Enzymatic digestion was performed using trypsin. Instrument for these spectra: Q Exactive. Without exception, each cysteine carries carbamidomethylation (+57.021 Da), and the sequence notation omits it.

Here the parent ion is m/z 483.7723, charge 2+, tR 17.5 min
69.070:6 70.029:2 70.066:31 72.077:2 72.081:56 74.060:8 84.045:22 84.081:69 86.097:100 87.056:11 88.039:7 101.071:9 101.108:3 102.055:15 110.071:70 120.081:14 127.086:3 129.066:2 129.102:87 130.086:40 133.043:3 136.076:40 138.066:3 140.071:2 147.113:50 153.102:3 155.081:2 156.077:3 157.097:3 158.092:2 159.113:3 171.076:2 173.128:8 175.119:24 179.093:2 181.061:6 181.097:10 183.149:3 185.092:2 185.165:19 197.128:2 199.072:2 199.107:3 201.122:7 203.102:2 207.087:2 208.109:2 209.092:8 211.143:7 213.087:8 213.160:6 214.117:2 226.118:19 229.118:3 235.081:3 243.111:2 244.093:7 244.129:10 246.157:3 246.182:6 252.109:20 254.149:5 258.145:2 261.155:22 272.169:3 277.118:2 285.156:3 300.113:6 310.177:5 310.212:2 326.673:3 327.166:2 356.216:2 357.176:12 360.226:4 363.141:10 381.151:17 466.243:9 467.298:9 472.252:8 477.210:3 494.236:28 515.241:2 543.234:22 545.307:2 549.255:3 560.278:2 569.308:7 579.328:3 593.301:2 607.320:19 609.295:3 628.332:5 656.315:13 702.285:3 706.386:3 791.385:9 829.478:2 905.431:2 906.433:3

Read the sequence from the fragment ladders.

For precursor m/z 483.7723 and charge 2+: neutral mass 965.530 Da.

The y series goes from the C-terminus, and its starting value is water plus a proton (19.018):
y1 147.113: +128.095 = K
y2 261.155: +114.042 = N
y3 360.226: +99.071 = V
y 829.478: +469.252 = unidentified residues
Step from the last y ion to MH+: 137.06 = H

b-ion series, N-terminus onward, starting at 1.007 (a proton):
b2 252.109: +251.102 = a gap consistent with H + N
b3 381.151: +129.042 = E
b4 494.236: +113.085 = L/I
b5 607.320: +113.084 = L/I
b6 706.386: +99.066 = V
Last b ion to whole peptide (MH+, less water): 242.14 = a gap consistent with E + L/I, or K + N

Given the precursor mass, the b ion at 252.109 and the y ion at 829.478 break bonds that are 114.04 apart: N

Peptide: HNELIVNK | calculated mass: 965.529 Da. The masses do not tell L from I, so that choice is not read from the ladders.

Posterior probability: 0.99
Ions assigned:
147.113 → y1
261.155 → y2
360.226 → y3
829.478 → y7
252.109 → b2
381.151 → b3
494.236 → b4
607.320 → b5
706.386 → b6
129.102 → y1-H2O
130.086 → y1-NH3
244.129 → y2-NH3
235.081 → b2-NH3
363.141 → b3-H2O
477.210 → b4-NH3
466.243 → a4
579.328 → a5
185.165 → internal IV-CO
213.160 → internal IV
214.117 → internal VN
244.093 → internal NE
356.216 → internal ELI
357.176 → internal NEL
72.081 → V immonium
84.045 → E-H2O immonium
84.081 → K-NH3 immonium
86.097 → L/I immonium
87.056 → N immonium
101.108 → K immonium
102.055 → E immonium
110.071 → H immonium